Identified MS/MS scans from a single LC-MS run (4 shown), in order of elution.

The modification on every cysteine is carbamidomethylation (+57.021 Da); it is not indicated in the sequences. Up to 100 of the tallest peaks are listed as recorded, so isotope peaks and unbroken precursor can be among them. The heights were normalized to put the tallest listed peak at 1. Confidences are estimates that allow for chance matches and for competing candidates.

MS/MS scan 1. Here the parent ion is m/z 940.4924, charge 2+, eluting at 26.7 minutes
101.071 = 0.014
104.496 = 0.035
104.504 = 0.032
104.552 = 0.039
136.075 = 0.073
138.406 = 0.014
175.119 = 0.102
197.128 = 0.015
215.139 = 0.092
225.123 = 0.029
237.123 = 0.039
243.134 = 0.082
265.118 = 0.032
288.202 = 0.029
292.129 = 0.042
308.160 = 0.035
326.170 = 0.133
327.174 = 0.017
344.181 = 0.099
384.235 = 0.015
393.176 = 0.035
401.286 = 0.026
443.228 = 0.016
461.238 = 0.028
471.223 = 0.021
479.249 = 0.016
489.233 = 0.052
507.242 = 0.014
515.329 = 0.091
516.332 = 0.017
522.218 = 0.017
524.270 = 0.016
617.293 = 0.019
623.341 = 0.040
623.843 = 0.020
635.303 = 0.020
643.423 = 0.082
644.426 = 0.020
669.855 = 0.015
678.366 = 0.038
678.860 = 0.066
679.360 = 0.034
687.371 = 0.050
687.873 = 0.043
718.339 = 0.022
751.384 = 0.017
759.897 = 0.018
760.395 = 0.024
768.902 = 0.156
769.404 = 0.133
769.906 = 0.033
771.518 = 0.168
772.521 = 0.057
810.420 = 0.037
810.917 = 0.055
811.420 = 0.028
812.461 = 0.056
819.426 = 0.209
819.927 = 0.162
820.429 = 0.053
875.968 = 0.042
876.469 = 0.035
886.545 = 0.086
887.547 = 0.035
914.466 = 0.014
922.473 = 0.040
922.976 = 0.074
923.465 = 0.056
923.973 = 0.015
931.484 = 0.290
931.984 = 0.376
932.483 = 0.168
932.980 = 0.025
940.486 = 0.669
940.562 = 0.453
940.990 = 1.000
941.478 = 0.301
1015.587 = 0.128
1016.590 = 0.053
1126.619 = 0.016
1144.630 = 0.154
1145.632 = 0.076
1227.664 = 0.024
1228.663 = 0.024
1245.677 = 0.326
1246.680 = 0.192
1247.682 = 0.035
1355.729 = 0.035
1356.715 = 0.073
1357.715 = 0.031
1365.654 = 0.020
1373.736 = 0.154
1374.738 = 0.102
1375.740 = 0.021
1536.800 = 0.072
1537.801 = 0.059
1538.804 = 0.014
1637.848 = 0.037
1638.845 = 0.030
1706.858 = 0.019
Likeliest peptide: ELTYQTEEDKKNLLR [0.99]
Calculated monoisotopic mass: 1878.9687 Da
Precursor error: +0.8 ppm
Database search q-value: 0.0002
Protein: Myosin-6 (MYH6, P13533)
Residues: 1851-1865
Precursor neutral mass: 1878.970 Da
Stretches of unproven order: none
Fragment annotation: 940.990 [prec^2+i] | 940.486 [prec^2] | 931.984 [prec-NH3^2] | 1245.677 [y10] | 931.484 [prec-H2O^2] | 819.426 [y13^2] | 1246.680 [y10+i] | 771.518 [y6] | 932.483 [prec-NH3^2+i] | 819.927 [y13^2+i] | 768.902 [y12^2] | 1144.630 [y9] | 1373.736 [y11] | 326.170 [b3-H2O] | 769.404 [y12^2+i] | 1015.587 [y8] | 175.119 [y1] | 1374.738 [y11+i] | 344.181 [b3] | 215.139 [a2] | 515.329 [y4] | 886.545 [y7] | 243.134 [b2] | 643.423 [y5] | 1145.632 [y9+i] | 136.075 [immonium Y] | 1356.715 [y11-NH3] | 1536.800 [y12] | 678.860 [y11-NH3^2] | 1537.801 [y12+i] | 772.521 [y6+i] | 810.917 [y13-NH3^2] | 820.429 [y13^2+2i] | 1016.590 [y8+i] | 489.233 [b4-H2O] | 687.371 [y11^2] | 687.873 [y11^2+i] | 875.968 [y14^2] | 292.129 [internal YQ] | 623.341 [y10^2] | 237.123 [internal TY-CO] | 678.366 [y11-H2O^2] | 1637.848 [y13] | 810.420 [y13-H2O^2] | 1247.682 [y10+2i] | 393.176 [internal TYQ] | 876.469 [y14^2+i] | 887.547 [y7+i] | 1355.729 [y11-H2O] | 679.360 [y11-NH3^2+i] | 769.906 [y12^2+2i] | 265.118 [internal TY] | 1357.715 [y11-NH3+i] | 1638.845 [y13+i] | 288.202 [y2] | 225.123 [b2-H2O] | 811.420 [y13-NH3^2+i] | 401.286 [y3] | 932.980 [prec-NH3^2+2i] | 1227.664 [y10-H2O] | 1228.663 [y10-H2O+i] | 760.395 [y12-NH3^2] | 718.339 [b6-H2O] | 1375.740 [y11+2i] | 635.303 [b5] | 623.843 [y10^2+i] | 644.426 [y5+i] | 1365.654 [b11] | 617.293 [b5-H2O] | 759.897 [y12-H2O^2] | 327.174 [b3-H2O+i] | 522.218 [internal YQTE] | 516.332 [y4+i] | 1126.619 [y9-H2O] | 479.249 [a4] | 1538.804 [y12+2i] | 101.071 [immonium Q] | 507.242 [b4]

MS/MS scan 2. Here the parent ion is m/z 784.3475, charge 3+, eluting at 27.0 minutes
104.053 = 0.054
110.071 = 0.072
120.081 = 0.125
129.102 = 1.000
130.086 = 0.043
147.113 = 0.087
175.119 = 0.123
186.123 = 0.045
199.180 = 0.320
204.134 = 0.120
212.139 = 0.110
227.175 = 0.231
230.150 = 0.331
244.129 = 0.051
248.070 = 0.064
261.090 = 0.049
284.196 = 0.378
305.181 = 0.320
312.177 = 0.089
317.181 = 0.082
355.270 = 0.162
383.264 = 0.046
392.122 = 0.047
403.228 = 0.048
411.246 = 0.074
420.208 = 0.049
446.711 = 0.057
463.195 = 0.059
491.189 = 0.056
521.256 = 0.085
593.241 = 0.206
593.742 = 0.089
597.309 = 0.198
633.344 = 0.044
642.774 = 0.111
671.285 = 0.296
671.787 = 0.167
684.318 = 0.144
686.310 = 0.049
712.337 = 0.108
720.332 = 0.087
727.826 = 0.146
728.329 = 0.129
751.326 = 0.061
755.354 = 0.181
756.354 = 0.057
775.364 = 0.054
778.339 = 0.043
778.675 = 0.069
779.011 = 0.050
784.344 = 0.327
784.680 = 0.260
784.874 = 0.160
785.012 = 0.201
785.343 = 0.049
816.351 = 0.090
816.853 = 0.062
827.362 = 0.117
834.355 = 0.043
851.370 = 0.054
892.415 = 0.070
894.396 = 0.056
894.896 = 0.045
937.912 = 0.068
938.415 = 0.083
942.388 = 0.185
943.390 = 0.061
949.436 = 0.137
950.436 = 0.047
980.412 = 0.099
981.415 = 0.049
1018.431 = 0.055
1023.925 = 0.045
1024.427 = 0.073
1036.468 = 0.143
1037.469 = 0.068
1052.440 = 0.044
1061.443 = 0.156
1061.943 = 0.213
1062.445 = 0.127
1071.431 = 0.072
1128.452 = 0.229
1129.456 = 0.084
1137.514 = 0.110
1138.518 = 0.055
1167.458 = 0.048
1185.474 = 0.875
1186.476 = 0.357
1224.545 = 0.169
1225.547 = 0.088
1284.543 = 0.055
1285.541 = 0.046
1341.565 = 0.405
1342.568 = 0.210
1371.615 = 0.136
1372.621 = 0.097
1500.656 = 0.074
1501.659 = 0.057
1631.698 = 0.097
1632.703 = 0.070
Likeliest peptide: TKSCSGVMEFSTSGHAYTDTGK [0.99]
Calculated monoisotopic mass: 2350.0206 Da
Precursor error: +0.0 ppm
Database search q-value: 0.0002
Protein: Isoform 2 of Non-selective voltage-gated ion channel VDAC3 (VDAC3, Q9Y277-2)
Residues: 33-54
Precursor neutral mass: 2350.021 Da
Stretches of unproven order: T1-K2, G6-V7
Fragment annotation: 129.102 [y1-H2O] | 230.150 [b2] | 784.344 [prec^3] | 305.181 [y3] | 784.680 [prec^3+i] | 1061.943 [y20^2+i] | 785.012 [prec^3+2i] | 755.354 [y7] | 1224.545 [y12] | 1061.443 [y20^2] | 684.318 [y6] | 1036.468 [y10] | 949.436 [y9] | 1371.615 [y13] | 1062.445 [y20^2+2i] | 120.081 [immonium F] | 204.134 [y2] | 212.139 [b2-H2O] | 1137.514 [y11] | 980.412 [b9] | 1372.621 [y13+i] | 1631.698 [y15] | 816.351 [y15^2] | 1225.547 [y12+i] | 147.113 [y1] | 720.332 [b7] | 521.256 [y5] | 938.415 [y18^2+i] | 317.181 [b3] | 1500.656 [y14] | 1024.427 [b19^2+i] | 110.071 [immonium H] | 892.415 [y8] | 1632.703 [y15+i] | 778.675 [prec-NH3^3] | 1037.469 [y10+i] | 937.912 [y18^2] | 816.853 [y15^2+i] | 463.195 [internal KSCS] | 756.354 [y7+i] | 1501.659 [y14+i] | 446.711 [y8^2] | 894.396 [y17^2] | 1138.518 [y11+i] | 851.370 [b8] | 104.053 [immonium M] | 244.129 [internal SGV] | 779.011 [prec-NH3^3+i] | 420.208 [y4] | 686.310 [y13^2] | 785.343 [prec^3+3i] | 981.415 [b9+i] | 392.122 [internal SCSG] | 950.436 [y9+i] | 894.896 [y17^2+i] | 186.123 [y2-H2O] | 1023.925 [b19^2] | 1052.440 [y20-H2O^2] | 834.355 [b16^2] | 778.339 [prec-H2O^3] | 130.086 [y1-NH3]
Apparently also in the isolation window: ILGVGGEDDDGEVHR, 2+, precursor 784.37. Ions: 175.119 [y1] | 227.175 [b2] | 284.196 [b3] | 312.177 [y2] | 383.264 [b4] | 411.246 [y3] | 597.309 [y5] | 712.337 [y6] | 827.362 [y7] | 942.388 [y8] | 1071.431 [y9] | 1128.452 [y10] | 1185.474 [y11] | 1284.543 [y12] | 1341.565 [y13]

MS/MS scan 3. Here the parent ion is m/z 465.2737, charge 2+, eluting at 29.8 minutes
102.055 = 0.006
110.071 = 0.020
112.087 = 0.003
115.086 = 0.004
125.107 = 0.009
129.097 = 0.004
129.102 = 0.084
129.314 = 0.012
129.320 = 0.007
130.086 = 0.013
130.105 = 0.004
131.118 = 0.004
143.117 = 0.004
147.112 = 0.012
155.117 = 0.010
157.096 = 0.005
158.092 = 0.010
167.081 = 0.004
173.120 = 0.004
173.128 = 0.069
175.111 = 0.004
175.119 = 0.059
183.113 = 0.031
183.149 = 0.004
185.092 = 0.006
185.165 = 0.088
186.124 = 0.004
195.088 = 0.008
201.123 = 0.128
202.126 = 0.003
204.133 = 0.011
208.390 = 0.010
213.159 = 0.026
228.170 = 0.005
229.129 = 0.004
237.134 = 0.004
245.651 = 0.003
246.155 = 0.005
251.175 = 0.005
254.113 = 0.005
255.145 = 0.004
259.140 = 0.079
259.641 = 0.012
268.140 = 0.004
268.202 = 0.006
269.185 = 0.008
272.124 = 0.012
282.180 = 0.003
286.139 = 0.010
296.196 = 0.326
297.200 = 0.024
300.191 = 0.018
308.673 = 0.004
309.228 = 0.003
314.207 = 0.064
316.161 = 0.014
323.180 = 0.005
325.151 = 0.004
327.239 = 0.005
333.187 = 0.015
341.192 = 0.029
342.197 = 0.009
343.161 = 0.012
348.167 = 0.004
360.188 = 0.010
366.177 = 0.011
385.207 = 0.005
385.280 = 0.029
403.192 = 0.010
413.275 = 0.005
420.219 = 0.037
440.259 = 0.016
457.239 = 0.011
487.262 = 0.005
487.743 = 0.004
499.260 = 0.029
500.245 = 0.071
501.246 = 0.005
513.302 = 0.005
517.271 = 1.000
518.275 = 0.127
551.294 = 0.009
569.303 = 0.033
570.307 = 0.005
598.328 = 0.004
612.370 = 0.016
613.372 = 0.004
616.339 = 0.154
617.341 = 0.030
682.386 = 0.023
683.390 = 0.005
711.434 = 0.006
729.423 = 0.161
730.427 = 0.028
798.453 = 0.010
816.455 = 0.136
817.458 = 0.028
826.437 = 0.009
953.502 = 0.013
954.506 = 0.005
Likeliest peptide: LSLVPSSAR [0.99]
Calculated monoisotopic mass: 928.5342 Da
Precursor error: -1.4 ppm
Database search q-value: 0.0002
Protein: FAD synthase (FLAD1, Q8NFF5)
Residues: 220-228
Precursor neutral mass: 928.533 Da
Stretches of unproven order: none
Fragment annotation: 517.271 [y5] | 296.196 [b3-H2O] | 729.423 [y7] | 616.339 [y6] | 816.455 [y8] | 201.123 [b2] | 518.275 [y5+i] | 185.165 [internal LV-CO] | 259.140 [y5^2] | 500.245 [y5-NH3] | 173.128 [a2] | 314.207 [b3] | 175.119 [y1] | 420.219 [y4] | 183.113 [b2-H2O] | 617.341 [y6+i] | 499.260 [y5-H2O] | 385.280 [a4] | 730.427 [y7+i] | 817.458 [y8+i] | 213.159 [internal LV] | 297.200 [b3-H2O+i] | 300.191 [internal SLV] | 333.187 [y3] | 316.161 [y3-NH3] | 343.161 [internal PSSA] | 272.124 [internal PSS] | 259.641 [y5^2+i] | 403.192 [y4-NH3] | 158.092 [y1-NH3] | 185.092 [internal PS] | 413.275 [b4] | 246.155 [y2] | 254.113 [internal PSS-H2O] | 157.096 [internal PS-CO] | 501.246 [y5-NH3+i] | 308.673 [y6^2] | 229.129 [y2-NH3] | 167.081 [internal PS-H2O] | 598.328 [y6-H2O] | 282.180 [internal SLV-H2O] | 202.126 [b2+i] | 112.087 [immonium R-NH3]

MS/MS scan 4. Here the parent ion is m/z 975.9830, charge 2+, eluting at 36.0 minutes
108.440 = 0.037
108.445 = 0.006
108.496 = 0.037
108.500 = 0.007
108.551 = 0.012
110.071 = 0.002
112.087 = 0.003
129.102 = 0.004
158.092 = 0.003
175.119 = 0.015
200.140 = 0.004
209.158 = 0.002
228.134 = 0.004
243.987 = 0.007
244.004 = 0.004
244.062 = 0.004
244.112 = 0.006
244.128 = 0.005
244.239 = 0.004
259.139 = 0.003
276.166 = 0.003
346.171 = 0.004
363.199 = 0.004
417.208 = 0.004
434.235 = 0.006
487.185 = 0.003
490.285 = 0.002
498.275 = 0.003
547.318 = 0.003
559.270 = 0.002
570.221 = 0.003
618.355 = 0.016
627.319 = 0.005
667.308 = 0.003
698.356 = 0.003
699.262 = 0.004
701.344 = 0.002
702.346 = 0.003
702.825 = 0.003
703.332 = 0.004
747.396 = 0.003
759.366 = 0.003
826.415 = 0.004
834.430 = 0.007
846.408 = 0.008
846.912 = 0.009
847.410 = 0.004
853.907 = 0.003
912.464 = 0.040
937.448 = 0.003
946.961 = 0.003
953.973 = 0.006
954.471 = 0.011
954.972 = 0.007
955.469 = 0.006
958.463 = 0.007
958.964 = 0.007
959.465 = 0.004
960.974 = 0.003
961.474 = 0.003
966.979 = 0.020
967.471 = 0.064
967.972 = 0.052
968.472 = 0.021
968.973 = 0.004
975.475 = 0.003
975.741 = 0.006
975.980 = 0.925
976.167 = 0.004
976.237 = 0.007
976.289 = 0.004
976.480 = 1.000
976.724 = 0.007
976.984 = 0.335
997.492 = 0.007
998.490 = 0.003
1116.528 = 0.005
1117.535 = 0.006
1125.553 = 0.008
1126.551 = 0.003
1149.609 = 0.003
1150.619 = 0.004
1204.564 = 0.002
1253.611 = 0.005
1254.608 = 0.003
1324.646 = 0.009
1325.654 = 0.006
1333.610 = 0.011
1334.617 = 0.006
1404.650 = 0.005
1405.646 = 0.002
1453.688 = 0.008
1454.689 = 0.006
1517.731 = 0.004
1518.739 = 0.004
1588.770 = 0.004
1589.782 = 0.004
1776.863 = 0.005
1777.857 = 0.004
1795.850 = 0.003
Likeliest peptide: NLNREAQQYSEALASTR [0.99]
Calculated monoisotopic mass: 1949.9555 Da
Precursor error: -2.1 ppm
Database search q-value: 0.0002
Protein: Golgi-associated plant pathogenesis-related protein 1 (GLIPR2, Q9H4G4)
Residues: 34-50
Precursor neutral mass: 1949.951 Da
Stretches of unproven order: N1-L2, N3-R4
Fragment annotation: 975.980 [prec^2] | 967.471 [prec-NH3^2] | 967.972 [prec-NH3^2+i] | 968.472 [prec-NH3^2+2i] | 966.979 [prec-H2O^2] | 618.355 [y6] | 175.119 [y1] | 1333.610 [b11] | 954.471 [b8] | 1324.646 [y12] | 1125.553 [y10] | 1453.688 [y13] | 834.430 [y8] | 997.492 [y9] | 955.469 [b8+i] | 434.235 [y4] | 1325.654 [y12+i] | 1454.689 [y13+i] | 1117.535 [b9] | 1334.617 [b11+i] | 1404.650 [b12] | 1253.611 [y11] | 627.319 [b5] | 1518.739 [b13+i] | 1588.770 [b14] | 346.171 [y3-NH3] | 1517.731 [b13] | 363.199 [y3] | 200.140 [a2] | 228.134 [b2] | 417.208 [y4-NH3] | 1589.782 [b14+i] | 826.415 [b7] | 703.332 [b12^2+i] | 968.973 [prec-NH3^2+3i] | 759.366 [b13^2] | 667.308 [b11^2] | 702.825 [b12^2] | 1126.551 [y10+i] | 547.318 [y5] | 112.087 [immonium R-NH3] | 998.490 [y9+i] | 498.275 [b4] | 853.907 [y15-NH3^2] | 259.139 [y2-NH3] | 698.356 [b6] | 158.092 [y1-NH3] | 1254.608 [y11+i] | 276.166 [y2] | 937.448 [b8-NH3] | 747.396 [y7] | 559.270 [b9^2] | 1204.564 [b10] | 1405.646 [b12+i]

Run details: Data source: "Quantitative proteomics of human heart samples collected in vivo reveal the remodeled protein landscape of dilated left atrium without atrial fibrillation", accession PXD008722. In terms of species, the sample is from Homo sapiens. Experimental condition: material: right atrium biopsy; clinical group: mitral valve regurgitation; fraction: 11. Peptides were generated by digestion with trypsin. The fragmentation method was HCD, and the measurements were made on Q Exactive.